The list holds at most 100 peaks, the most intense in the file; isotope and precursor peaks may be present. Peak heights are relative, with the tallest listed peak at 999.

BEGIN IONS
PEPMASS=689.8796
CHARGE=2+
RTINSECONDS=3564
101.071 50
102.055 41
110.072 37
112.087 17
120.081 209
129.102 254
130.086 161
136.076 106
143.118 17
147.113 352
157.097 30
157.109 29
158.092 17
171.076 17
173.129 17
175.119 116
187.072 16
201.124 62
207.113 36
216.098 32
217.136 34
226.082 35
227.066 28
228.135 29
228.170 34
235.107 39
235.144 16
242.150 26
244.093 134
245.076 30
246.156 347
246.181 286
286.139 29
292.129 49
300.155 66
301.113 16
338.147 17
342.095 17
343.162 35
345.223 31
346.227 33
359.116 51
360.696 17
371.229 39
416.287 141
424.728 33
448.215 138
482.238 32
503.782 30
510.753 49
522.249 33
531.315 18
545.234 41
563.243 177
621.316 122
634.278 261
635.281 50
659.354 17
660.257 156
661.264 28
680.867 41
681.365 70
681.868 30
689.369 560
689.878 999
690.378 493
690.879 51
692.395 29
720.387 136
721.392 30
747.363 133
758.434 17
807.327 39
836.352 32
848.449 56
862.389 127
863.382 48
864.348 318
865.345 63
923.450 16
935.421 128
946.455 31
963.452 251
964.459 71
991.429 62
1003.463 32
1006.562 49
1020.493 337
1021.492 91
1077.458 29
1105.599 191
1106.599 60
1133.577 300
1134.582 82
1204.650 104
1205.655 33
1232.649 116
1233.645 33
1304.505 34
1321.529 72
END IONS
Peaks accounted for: 147.113 -> y1, 246.181 -> y2, 416.287 -> y4, 531.315 -> y5, 758.434 -> y7, 522.249 -> b4, 621.316 -> b5, 720.387 -> b6, 360.696 -> b6²⁺, 848.449 -> b7, 424.728 -> b7²⁺, 482.238 -> b8²⁺, 1020.493 -> b9, 510.753 -> b9²⁺, 1133.577 -> b10, 1232.649 -> b11, 129.102 -> y1-H2O, 130.086 -> y1-NH3, 228.170 -> y2-H2O, 1204.650 -> y11-H2O, 946.455 -> b8-NH3, 1003.463 -> b9-NH3, 692.395 -> a6, 680.867 -> prec-H2O²⁺, 681.365 -> prec-NH3²⁺, 689.878 -> prec²⁺, 286.139 -> int. DGI, 301.113 -> int. QDG, 343.162 -> int. VQD, 101.071 -> Imm-Q, 112.087 -> Imm-R-NH3, 120.081 -> Imm-F, 681.868 -> prec-NH3²⁺ M+1, 690.378 -> prec²⁺ M+1, 690.879 -> prec²⁺ M+2, 721.392 -> b6 M+1, 1021.492 -> b9 M+1, 1134.582 -> b10 M+1, 1205.655 -> y11-H2O M+1, 1233.645 -> b11 M+1
First choice: RFSMVVQDGIVK
Reliability: almost certain
Modified residues: none; Chemical formula: C61H103N17O17S; Theoretical neutral mass: 1377.7439 Da; Mass error: +0.6 ppm; Matched intensity: 51%; Bond coverage: 8 of 11; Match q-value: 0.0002; Organism: Homo sapiens; Stretches of unproven order: R1-M4
Another precursor seems to contribute: GDRSEDFGVNEDLADSDAR [z=3] - 175.119 -> y1, 246.156 -> y2, 448.215 -> y4, 545.234 -> b5, 563.243 -> y5, 634.278 -> y6, 660.257 -> b6, 747.363 -> y7, 807.327 -> b7, 862.389 -> y8, 864.348 -> b8, 991.429 -> y9, 1077.458 -> b10, 1321.529 -> b12

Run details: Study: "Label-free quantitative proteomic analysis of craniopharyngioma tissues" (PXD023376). Taxon: Homo sapiens. The sample: material: tumor tissue; clinical group: adamantinomatous craniopharyngioma. The peptides result from digestion with trypsin. For these measurements the instrument was Q Exactive Plus and fragmentation was done by HCD.